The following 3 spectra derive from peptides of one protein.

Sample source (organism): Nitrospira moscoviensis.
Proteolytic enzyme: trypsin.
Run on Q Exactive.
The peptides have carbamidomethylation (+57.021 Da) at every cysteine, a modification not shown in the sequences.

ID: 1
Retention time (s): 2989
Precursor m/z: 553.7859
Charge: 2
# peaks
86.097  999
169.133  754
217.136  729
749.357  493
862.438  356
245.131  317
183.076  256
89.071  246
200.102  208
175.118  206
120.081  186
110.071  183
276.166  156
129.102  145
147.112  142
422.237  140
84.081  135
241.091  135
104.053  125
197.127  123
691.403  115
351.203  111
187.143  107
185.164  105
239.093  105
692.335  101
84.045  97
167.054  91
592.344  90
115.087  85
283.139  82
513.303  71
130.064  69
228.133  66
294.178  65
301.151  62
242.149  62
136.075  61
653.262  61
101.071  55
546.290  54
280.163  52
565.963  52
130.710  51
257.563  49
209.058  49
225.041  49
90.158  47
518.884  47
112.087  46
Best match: LMIGGMVETR [high, 99%]
Identified fragments: 84.045 imm(E-H2O), 86.097 imm(L/I), 104.053 imm(M), 112.087 imm(R-NH3), 175.118 y1, 217.136 a2, 228.133 int(IGG), 245.131 b2, 276.166 y2, 692.335 y6, 749.357 y7, 862.438 y8
Likely co-fragmented peptide: AQTIVAVAGFK (2+, m/z 552.82): 147.112 y1, 200.102 b2, 294.178 y2, 301.151 b3, 351.203 y3, 422.237 y4, 513.303 b5, 592.344 y6

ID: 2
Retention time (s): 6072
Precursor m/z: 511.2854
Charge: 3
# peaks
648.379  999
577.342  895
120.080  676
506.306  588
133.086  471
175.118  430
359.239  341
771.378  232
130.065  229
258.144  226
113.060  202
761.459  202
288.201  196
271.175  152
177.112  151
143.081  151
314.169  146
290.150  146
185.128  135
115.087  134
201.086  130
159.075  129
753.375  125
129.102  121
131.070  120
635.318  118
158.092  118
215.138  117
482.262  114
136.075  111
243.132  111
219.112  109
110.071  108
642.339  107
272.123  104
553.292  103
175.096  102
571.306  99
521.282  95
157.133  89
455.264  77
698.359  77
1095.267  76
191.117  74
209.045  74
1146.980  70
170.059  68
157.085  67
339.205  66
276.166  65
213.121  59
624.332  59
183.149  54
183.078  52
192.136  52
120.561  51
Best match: TGVLEAAEIAAFALR [high, 99%]
Identified fragments: 115.087 int(AA-CO), 120.080 imm(F), 143.081 int(AA), 157.133 int(IA-CO), 158.092 y1-NH3, 159.075 b2, 175.118 y1, 185.128 int(IA), 191.117 int(AF-CO), 201.086 int(EA), 215.138 int(LE-CO), 219.112 int(AF), 243.132 int(LE), 258.144 b3, 271.175 y2-NH3, 272.123 int(EAA), 288.201 y2, 290.150 int(AAF), 314.169 int(LEA), 359.239 y3, 482.262 b5-H2O, 506.306 y4, 553.292 b6-H2O, 571.306 b6, 577.342 y5, 624.332 b7-H2O, 642.339 b7, 648.379 y6, 753.375 b8-H2O, 761.459 y7, 771.378 b8

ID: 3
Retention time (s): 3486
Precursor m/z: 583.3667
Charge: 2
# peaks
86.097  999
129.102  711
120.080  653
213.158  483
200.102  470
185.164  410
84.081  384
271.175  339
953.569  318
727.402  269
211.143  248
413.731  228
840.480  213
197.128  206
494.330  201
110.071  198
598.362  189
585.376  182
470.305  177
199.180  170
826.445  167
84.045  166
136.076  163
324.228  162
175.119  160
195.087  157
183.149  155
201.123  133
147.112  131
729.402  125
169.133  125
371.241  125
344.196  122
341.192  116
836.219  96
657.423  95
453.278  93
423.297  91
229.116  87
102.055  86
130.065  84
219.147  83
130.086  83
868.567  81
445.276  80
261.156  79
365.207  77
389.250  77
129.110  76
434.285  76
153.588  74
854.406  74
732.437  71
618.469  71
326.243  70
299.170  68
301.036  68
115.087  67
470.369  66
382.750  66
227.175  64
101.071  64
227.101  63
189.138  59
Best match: LVLLEQPVVR [high, 99%]
Identified fragments: 84.045 imm(E-H2O), 86.097 imm(L/I), 101.071 imm(Q), 102.055 imm(E), 175.119 y1, 185.164 a2, 213.158 b2, 326.243 b3, 453.278 y4-NH3, 470.305 y4, 598.362 y5, 727.402 y6, 840.480 y7, 953.569 y8

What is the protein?
Dipeptide epimerase (NITMOv2_1001, A0A0K2G907).

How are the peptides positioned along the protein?
LVLLEQPVVR (218-227), TGVLEAAEIAAFALR (275-289), LMIGGMVETR (294-303).

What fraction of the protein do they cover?
Together they cover 35 out of 368 residues (10%).